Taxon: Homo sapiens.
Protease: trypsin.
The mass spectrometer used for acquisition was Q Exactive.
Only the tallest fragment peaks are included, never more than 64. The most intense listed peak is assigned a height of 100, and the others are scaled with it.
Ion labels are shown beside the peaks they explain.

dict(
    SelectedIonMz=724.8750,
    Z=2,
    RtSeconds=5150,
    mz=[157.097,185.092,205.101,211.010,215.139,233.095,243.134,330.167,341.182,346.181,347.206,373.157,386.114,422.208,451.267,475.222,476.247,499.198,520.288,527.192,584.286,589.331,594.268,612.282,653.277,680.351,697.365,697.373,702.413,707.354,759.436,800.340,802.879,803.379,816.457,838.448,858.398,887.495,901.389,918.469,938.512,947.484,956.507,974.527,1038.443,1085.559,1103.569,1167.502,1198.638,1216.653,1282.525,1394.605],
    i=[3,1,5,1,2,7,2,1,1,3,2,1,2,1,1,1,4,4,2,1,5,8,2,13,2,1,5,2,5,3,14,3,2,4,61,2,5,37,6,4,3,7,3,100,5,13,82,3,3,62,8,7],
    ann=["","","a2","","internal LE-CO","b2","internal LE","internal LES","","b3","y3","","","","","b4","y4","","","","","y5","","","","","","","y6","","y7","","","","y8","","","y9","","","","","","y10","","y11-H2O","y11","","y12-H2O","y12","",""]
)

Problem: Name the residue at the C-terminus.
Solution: R = arginine.

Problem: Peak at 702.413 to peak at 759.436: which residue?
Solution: A residue mass of 57.021, that of glycine (G), matches the observed gap of 57.023.

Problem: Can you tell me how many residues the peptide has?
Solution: Its length is 14 residues.

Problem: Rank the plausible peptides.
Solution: TMLESAGGLIQ(deam)TAR (very strong, 99%)

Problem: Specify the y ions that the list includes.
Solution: y3, y4, y5, y6, y7, y8, y9, y10, y11 and y12.

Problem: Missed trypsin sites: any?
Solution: No missed sites.

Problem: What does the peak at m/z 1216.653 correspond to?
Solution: At m/z 1216.653 the ion is y12, which denotes the last 12 residues (LESAGGLIQTAR), charge 1+.

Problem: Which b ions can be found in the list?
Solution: b2, b3 and b4.